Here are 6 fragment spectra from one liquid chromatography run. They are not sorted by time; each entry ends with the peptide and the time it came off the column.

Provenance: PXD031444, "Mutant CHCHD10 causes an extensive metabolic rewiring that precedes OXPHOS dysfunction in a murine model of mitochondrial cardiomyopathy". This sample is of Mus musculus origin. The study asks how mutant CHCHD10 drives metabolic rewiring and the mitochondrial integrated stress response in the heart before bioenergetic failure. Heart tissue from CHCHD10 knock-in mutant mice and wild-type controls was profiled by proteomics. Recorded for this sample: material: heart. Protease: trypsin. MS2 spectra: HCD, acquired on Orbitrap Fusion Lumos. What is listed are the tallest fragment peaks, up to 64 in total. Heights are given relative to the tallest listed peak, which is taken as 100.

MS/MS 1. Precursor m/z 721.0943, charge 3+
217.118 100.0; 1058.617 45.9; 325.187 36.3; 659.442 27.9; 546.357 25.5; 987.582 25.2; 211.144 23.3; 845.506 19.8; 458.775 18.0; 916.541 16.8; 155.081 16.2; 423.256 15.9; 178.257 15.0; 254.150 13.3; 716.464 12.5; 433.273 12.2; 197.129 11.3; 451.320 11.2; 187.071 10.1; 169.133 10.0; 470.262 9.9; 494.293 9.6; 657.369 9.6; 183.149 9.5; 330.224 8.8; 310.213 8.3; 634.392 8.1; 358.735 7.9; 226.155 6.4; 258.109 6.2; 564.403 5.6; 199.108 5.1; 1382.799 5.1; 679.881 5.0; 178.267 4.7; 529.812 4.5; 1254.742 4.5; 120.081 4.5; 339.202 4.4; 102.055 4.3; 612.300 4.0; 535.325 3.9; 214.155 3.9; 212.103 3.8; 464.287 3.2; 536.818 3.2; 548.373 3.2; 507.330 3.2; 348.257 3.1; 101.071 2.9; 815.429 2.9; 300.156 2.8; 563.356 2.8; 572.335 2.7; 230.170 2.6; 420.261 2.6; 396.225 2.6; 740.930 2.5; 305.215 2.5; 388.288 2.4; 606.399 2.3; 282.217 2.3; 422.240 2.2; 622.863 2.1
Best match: [TMTpro]-QILGEAAAPVQPLVPGVPT
Confidence: 99%
Identified fragments:
217.118 100.0 [y2]; 1058.617 45.9 [b8]; 325.187 36.3 [int(PVQ)]; 659.442 27.9 [b3]; 546.357 25.5 [b2]; 987.582 25.2 [b7]; 211.144 23.3 [int(PL)]; 845.506 19.8 [b5]; 458.775 18.0 [?]; 916.541 16.8 [b6]; 155.081 16.2 [int(PG)]; 423.256 15.9 [?]; 178.257 15.0 [?]; 254.150 13.3 [int(VPG)]; 716.464 12.5 [b4]; 433.273 12.2 [b1]; 197.129 11.3 [int(PV)]; 451.320 11.2 [?]; 187.071 10.1 [int(GE)]; 169.133 10.0 [int(PV-CO)]; 470.262 9.9 [y5]; 494.293 9.6 [?]; 657.369 9.6 [?]; 183.149 9.5 [int(PL-CO)]; 330.224 8.8 [?]; 310.213 8.3 [int(PLV)]; 634.392 8.1 [int(PVQPLV)]; 358.735 7.9 [?]; 226.155 6.4 [?]; 258.109 6.2 [int(GEA)]; 564.403 5.6 [?]; 199.108 5.1 [y2-H2O]; 1382.799 5.1 [b11]; 679.881 5.0 [?]; 178.267 4.7 [?]; 529.812 4.5 [?]; 1254.742 4.5 [b10]; 120.081 4.5 [?]; 339.202 4.4 [int(QPL)]; 102.055 4.3 [y1-H2O]; 612.300 4.0 [?]; 535.325 3.9 [int(PVQPL)]; 214.155 3.9 [?]; 212.103 3.8 [?]; 464.287 3.2 [int(PLVPG)]; 536.818 3.2 [?]; 548.373 3.2 [?]; 507.330 3.2 [?]; 348.257 3.1 [?]; 101.071 2.9 [immonium Q]; 815.429 2.9 [?]; 300.156 2.8 [int(LGE)]; 563.356 2.8 [int(PLVPGV)]; 572.335 2.7 [?]; 230.170 2.6 [?]; 420.261 2.6 [?]; 396.225 2.6 [int(APVQ)]; 740.930 2.5 [?]; 305.215 2.5 [tag ion]; 388.288 2.4 [?]; 606.399 2.3 [?]; 282.217 2.3 [?]; 422.240 2.2 [int(PVQP)]; 622.863 2.1 [?]
Recorded at 93.5 min

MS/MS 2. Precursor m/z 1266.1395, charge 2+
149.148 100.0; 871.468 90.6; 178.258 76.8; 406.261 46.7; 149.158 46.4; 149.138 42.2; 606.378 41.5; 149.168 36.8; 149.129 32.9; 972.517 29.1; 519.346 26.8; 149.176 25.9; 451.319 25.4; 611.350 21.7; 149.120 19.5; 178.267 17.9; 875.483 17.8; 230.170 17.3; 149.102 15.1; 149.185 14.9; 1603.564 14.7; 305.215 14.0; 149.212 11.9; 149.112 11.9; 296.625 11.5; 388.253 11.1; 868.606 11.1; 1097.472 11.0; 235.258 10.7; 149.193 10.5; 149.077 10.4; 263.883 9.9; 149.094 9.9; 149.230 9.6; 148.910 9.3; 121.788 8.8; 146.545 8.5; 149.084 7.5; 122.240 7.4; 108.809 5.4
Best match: [TMTpro]-TLSPGDSFSTFDTPYC[Carbamidomethyl]K[TMTpro]
Confidence: 99%
Identified fragments:
149.148 100.0 [?]; 871.468 90.6 [y4]; 178.258 76.8 [?]; 406.261 46.7 [b1]; 149.158 46.4 [?]; 149.138 42.2 [?]; 606.378 41.5 [b3]; 149.168 36.8 [?]; 149.129 32.9 [?]; 972.517 29.1 [y5]; 519.346 26.8 [b2]; 149.176 25.9 [?]; 451.319 25.4 [y1]; 611.350 21.7 [y2]; 149.120 19.5 [?]; 178.267 17.9 [?]; 875.483 17.8 [b6]; 230.170 17.3 [?]; 149.102 15.1 [?]; 149.185 14.9 [?]; 1603.564 14.7 [?]; 305.215 14.0 [tag ion]; 149.212 11.9 [?]; 149.112 11.9 [?]; 296.625 11.5 [?]; 388.253 11.1 [?]; 868.606 11.1 [?]; 1097.472 11.0 [?]; 235.258 10.7 [?]; 149.193 10.5 [?]; 149.077 10.4 [?]; 263.883 9.9 [?]; 149.094 9.9 [?]; 149.230 9.6 [?]; 148.910 9.3 [?]; 121.788 8.8 [?]; 146.545 8.5 [?]; 149.084 7.5 [?]; 122.240 7.4 [?]; 108.809 5.4 [?]
Recorded at 73.1 min

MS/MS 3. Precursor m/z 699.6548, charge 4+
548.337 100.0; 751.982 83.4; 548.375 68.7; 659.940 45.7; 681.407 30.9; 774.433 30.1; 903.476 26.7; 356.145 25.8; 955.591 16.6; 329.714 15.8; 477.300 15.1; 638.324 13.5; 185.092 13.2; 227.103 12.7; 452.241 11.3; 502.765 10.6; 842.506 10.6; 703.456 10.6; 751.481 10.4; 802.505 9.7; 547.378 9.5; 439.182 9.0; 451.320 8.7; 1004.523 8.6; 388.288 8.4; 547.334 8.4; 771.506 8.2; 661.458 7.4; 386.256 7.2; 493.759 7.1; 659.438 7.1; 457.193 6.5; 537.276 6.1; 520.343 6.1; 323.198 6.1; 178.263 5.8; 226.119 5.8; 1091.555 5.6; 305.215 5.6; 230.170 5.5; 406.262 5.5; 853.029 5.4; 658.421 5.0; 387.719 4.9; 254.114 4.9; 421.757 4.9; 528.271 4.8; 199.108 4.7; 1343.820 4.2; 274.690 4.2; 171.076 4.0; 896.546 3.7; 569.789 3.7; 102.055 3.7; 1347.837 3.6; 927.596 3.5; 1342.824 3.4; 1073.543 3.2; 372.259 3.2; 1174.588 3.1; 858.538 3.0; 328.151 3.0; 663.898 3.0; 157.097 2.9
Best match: [TMTpro]-TAAPEETSTTPSPQK[TMTpro]IPK[TMTpro]
Confidence: 99%
Identified fragments:
548.337 100.0 [b3]; 751.982 83.4 [y8^2]; 548.375 68.7 [y2]; 659.940 45.7 [y6^2]; 681.407 30.9 [?]; 774.433 30.1 [b5]; 903.476 26.7 [b6]; 356.145 25.8 [int(PEE)]; 955.591 16.6 [int(PSPQK[TMTpro]I)]; 329.714 15.8 [?]; 477.300 15.1 [b2]; 638.324 13.5 [?]; 185.092 13.2 [int(PS)]; 227.103 12.7 [int(PE)]; 452.241 11.3 [?]; 502.765 10.6 [?]; 842.506 10.6 [int(PSPQK[TMTpro])]; 703.456 10.6 [y7^2]; 751.481 10.4 [?]; 802.505 9.7 [y9^2]; 547.378 9.5 [y4^2]; 439.182 9.0 [?]; 451.320 8.7 [y1]; 1004.523 8.6 [b7]; 388.288 8.4 [?]; 547.334 8.4 [?]; 771.506 8.2 [int(PQK[TMTpro]I)]; 661.458 7.4 [y3]; 386.256 7.2 [?]; 493.759 7.1 [?]; 659.438 7.1 [?]; 457.193 6.5 [int(PEET)]; 537.276 6.1 [?]; 520.343 6.1 [a3]; 323.198 6.1 [?]; 178.263 5.8 [?]; 226.119 5.8 [int(PQ)]; 1091.555 5.6 [b8]; 305.215 5.6 [tag ion]; 230.170 5.5 [?]; 406.262 5.5 [b1]; 853.029 5.4 [y10^2]; 658.421 5.0 [int(PQK[TMTpro])]; 387.719 4.9 [?]; 254.114 4.9 [?]; 421.757 4.9 [?]; 528.271 4.8 [?]; 199.108 4.7 [int(TP)]; 1343.820 4.2 [?]; 274.690 4.2 [y2^2]; 171.076 4.0 [?]; 896.546 3.7 [y11^2]; 569.789 3.7 [?]; 102.055 3.7 [immonium E]; 1347.837 3.6 [?]; 927.596 3.5 [?]; 1342.824 3.4 [?]; 1073.543 3.2 [b8-H2O]; 372.259 3.2 [?]; 1174.588 3.1 [b9-H2O]; 858.538 3.0 [?]; 328.151 3.0 [?]; 663.898 3.0 [?]; 157.097 2.9 [int(PS-CO)]
Recorded at 41.3 min

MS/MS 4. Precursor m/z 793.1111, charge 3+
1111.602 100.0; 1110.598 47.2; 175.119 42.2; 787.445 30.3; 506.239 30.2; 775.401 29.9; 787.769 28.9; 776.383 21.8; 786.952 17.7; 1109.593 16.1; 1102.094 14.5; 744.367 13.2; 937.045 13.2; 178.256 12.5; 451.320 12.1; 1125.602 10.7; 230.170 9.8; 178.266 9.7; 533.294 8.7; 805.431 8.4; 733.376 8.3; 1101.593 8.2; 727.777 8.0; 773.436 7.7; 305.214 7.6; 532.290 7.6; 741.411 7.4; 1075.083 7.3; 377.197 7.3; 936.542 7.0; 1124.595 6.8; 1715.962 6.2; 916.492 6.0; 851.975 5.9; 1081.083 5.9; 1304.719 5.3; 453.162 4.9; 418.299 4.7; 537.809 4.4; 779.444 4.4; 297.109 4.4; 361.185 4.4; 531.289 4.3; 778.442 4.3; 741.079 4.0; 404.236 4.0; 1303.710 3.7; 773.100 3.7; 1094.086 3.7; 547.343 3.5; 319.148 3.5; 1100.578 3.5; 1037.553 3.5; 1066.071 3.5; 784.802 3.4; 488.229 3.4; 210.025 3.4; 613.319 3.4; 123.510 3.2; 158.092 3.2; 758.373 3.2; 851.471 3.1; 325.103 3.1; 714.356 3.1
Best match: [TMTpro]-LEEEIRHLK[TMTpro]DEMAR
Confidence: 99%
Identified fragments:
1111.602 100.0 [?]; 1110.598 47.2 [?]; 175.119 42.2 [y1]; 787.445 30.3 [?]; 506.239 30.2 [y4]; 775.401 29.9 [?]; 787.769 28.9 [?]; 776.383 21.8 [?]; 786.952 17.7 [y10^2]; 1109.593 16.1 [?]; 1102.094 14.5 [?]; 744.367 13.2 [?]; 937.045 13.2 [b10^2 isotope]; 178.256 12.5 [?]; 451.320 12.1 [?]; 1125.602 10.7 [?]; 230.170 9.8 [?]; 178.266 9.7 [?]; 533.294 8.7 [?]; 805.431 8.4 [b4]; 733.376 8.3 [?]; 1101.593 8.2 [?]; 727.777 8.0 [?]; 773.436 7.7 [?]; 305.214 7.6 [tag ion]; 532.290 7.6 [?]; 741.411 7.4 [?]; 1075.083 7.3 [?]; 377.197 7.3 [y3]; 936.542 7.0 [b10^2]; 1124.595 6.8 [?]; 1715.962 6.2 [?]; 916.492 6.0 [?]; 851.975 5.9 [y11^2 isotope]; 1081.083 5.9 [?]; 1304.719 5.3 [y8 isotope]; 453.162 4.9 [?]; 418.299 4.7 [b1]; 537.809 4.4 [b6^2]; 779.444 4.4 [?]; 297.109 4.4 [?]; 361.185 4.4 [?]; 531.289 4.3 [?]; 778.442 4.3 [y10-NH3^2]; 741.079 4.0 [?]; 404.236 4.0 [?]; 1303.710 3.7 [y8]; 773.100 3.7 [?]; 1094.086 3.7 [?]; 547.343 3.5 [b2]; 319.148 3.5 [?]; 1100.578 3.5 [?]; 1037.553 3.5 [?]; 1066.071 3.5 [?]; 784.802 3.4 [?]; 488.229 3.4 [y4-H2O]; 210.025 3.4 [?]; 613.319 3.4 [?]; 123.510 3.2 [?]; 158.092 3.2 [y1-NH3]; 758.373 3.2 [?]; 851.471 3.1 [y11^2]; 325.103 3.1 [?]; 714.356 3.1 [?]
Recorded at 78.7 min

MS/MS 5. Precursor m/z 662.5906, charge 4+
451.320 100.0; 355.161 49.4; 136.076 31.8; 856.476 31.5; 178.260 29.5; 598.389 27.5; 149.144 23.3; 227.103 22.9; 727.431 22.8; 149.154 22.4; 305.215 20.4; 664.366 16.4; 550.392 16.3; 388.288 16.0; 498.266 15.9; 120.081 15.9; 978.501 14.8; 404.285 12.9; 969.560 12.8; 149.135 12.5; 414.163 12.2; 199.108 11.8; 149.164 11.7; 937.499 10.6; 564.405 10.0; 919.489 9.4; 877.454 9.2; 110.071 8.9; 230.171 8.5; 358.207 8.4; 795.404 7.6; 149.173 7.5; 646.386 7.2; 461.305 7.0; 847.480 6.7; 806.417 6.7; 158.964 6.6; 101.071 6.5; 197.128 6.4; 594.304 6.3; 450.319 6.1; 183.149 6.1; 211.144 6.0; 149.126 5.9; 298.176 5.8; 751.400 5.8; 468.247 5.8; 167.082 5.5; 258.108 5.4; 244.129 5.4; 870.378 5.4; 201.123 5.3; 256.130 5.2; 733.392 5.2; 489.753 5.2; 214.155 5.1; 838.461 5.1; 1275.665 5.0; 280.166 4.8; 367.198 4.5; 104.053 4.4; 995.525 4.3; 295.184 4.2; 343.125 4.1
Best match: [TMTpro]-VGQGC[Carbamidomethyl]ATPLSLFC[Carbamidomethyl]DDGDVK[TMTpro]
Confidence: 99%
Identified fragments:
451.320 100.0 [y1]; 355.161 49.4 [?]; 136.076 31.8 [?]; 856.476 31.5 [?]; 178.260 29.5 [?]; 598.389 27.5 [?]; 149.144 23.3 [?]; 227.103 22.9 [?]; 727.431 22.8 [?]; 149.154 22.4 [?]; 305.215 20.4 [tag ion]; 664.366 16.4 [?]; 550.392 16.3 [y2]; 388.288 16.0 [?]; 498.266 15.9 [?]; 120.081 15.9 [immonium F]; 978.501 14.8 [b7]; 404.285 12.9 [b1]; 969.560 12.8 [?]; 149.135 12.5 [?]; 414.163 12.2 [?]; 199.108 11.8 [?]; 149.164 11.7 [?]; 937.499 10.6 [?]; 564.405 10.0 [?]; 919.489 9.4 [?]; 877.454 9.2 [b6]; 110.071 8.9 [?]; 230.171 8.5 [?]; 358.207 8.4 [?]; 795.404 7.6 [?]; 149.173 7.5 [?]; 646.386 7.2 [b4]; 461.305 7.0 [b2]; 847.480 6.7 [?]; 806.417 6.7 [b5]; 158.964 6.6 [?]; 101.071 6.5 [immonium Q]; 197.128 6.4 [?]; 594.304 6.3 [?]; 450.319 6.1 [?]; 183.149 6.1 [?]; 211.144 6.0 [?]; 149.126 5.9 [?]; 298.176 5.8 [int(PLS)]; 751.400 5.8 [?]; 468.247 5.8 [?]; 167.082 5.5 [?]; 258.108 5.4 [?]; 244.129 5.4 [?]; 870.378 5.4 [?]; 201.123 5.3 [?]; 256.130 5.2 [?]; 733.392 5.2 [?]; 489.753 5.2 [?]; 214.155 5.1 [?]; 838.461 5.1 [?]; 1275.665 5.0 [b10]; 280.166 4.8 [int(PLS-H2O)]; 367.198 4.5 [?]; 104.053 4.4 [?]; 995.525 4.3 [?]; 295.184 4.2 [?]; 343.125 4.1 [?]
Recorded at 86.2 min

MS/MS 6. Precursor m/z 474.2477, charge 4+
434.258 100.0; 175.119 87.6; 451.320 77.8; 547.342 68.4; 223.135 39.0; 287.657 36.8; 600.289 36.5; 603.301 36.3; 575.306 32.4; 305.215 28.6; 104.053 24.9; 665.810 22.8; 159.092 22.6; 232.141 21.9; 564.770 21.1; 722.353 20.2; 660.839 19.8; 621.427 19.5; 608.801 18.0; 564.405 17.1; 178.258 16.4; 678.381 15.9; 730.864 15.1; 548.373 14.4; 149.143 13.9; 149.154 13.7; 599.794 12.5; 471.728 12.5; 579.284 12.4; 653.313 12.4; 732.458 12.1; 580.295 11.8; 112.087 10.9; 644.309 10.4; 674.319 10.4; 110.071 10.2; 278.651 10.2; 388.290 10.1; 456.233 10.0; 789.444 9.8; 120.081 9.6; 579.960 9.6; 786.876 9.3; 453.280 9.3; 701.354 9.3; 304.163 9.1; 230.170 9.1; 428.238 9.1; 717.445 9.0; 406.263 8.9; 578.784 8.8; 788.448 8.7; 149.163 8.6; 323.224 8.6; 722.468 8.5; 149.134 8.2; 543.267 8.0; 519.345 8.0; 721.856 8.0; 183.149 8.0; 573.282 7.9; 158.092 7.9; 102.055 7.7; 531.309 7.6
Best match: [TMTpro]-ELMAWNRDENRR
Confidence: 99%
Identified fragments:
434.258 100.0 [b1]; 175.119 87.6 [y1]; 451.320 77.8 [?]; 547.342 68.4 [b2]; 223.135 39.0 [y3^2]; 287.657 36.8 [y4^2]; 600.289 36.5 [y9-NH3^2]; 603.301 36.3 [?]; 575.306 32.4 [?]; 305.215 28.6 [tag ion]; 104.053 24.9 [immonium M]; 665.810 22.8 [y10-NH3^2]; 159.092 22.6 [immonium W]; 232.141 21.9 [?]; 564.770 21.1 [y8-NH3^2]; 722.353 20.2 [y11-NH3^2]; 660.839 19.8 [b8^2]; 621.427 19.5 [?]; 608.801 18.0 [y9^2]; 564.405 17.1 [?]; 178.258 16.4 [?]; 678.381 15.9 [b3]; 730.864 15.1 [y11^2]; 548.373 14.4 [?]; 149.143 13.9 [?]; 149.154 13.7 [?]; 599.794 12.5 [y9-H2O^2]; 471.728 12.5 [y7-NH3^2]; 579.284 12.4 [?]; 653.313 12.4 [?]; 732.458 12.1 [?]; 580.295 11.8 [?]; 112.087 10.9 [immonium R-NH3]; 644.309 10.4 [?]; 674.319 10.4 [y10^2]; 110.071 10.2 [?]; 278.651 10.2 [y4-H2O^2]; 388.290 10.1 [?]; 456.233 10.0 [?]; 789.444 9.8 [?]; 120.081 9.6 [?]; 579.960 9.6 [?]; 786.876 9.3 [?]; 453.280 9.3 [?]; 701.354 9.3 [?]; 304.163 9.1 [?]; 230.170 9.1 [?]; 428.238 9.1 [y3-NH3]; 717.445 9.0 [?]; 406.263 8.9 [a1]; 578.784 8.8 [?]; 788.448 8.7 [?]; 149.163 8.6 [?]; 323.224 8.6 [?]; 722.468 8.5 [?]; 149.134 8.2 [?]; 543.267 8.0 [?]; 519.345 8.0 [a2]; 721.856 8.0 [y11-H2O^2]; 183.149 8.0 [?]; 573.282 7.9 [y8^2]; 158.092 7.9 [y1-NH3]; 102.055 7.7 [immonium E]; 531.309 7.6 [?]
Recorded at 34.2 min